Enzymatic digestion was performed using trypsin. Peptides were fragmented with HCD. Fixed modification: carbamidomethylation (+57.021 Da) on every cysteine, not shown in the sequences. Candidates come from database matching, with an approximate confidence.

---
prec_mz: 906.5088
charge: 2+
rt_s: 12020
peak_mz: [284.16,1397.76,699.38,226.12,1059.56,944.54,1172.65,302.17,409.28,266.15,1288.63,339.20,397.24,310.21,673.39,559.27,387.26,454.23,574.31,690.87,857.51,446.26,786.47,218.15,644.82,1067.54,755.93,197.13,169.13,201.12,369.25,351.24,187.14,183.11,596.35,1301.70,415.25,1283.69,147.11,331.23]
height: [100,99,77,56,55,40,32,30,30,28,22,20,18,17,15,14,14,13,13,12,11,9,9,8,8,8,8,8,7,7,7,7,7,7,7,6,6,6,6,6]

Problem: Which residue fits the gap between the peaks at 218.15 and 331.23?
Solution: That is a gap of 113.08, so it matches leucine or isoleucine (L/I) (residue mass 113.08).

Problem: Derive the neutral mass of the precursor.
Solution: 1811.003 Da = 2 × (m/z − 1.00728).

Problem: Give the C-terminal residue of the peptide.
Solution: Lysine (K).

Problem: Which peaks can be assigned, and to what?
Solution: 147.11 (y1) | 183.11 (b2-18) | 201.12 (b2) | 218.15 (y2) | 226.12 (internal PQ) | 284.16 (b3-18) | 302.17 (b3) | 331.23 (y3) | 339.20 (internal LPQ) | 387.26 (a4) | 397.24 (b4-18) | 415.25 (b4) | 446.26 (y4) | 454.23 (internal PQLN(deam)) | 574.31 (y5) | 673.39 (y6) | 690.87 (y13-17^2+) | 699.38 (y13^2+) | 755.93 (y14^2+) | 786.47 (y7) | 857.51 (y8) | 944.54 (y9) | 1059.56 (y10) | 1172.65 (y11) | 1283.69 (y12-17) | 1397.76 (y13)

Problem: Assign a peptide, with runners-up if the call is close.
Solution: {"ISTLPQLN(deam)SALVQDLAK": "99%"}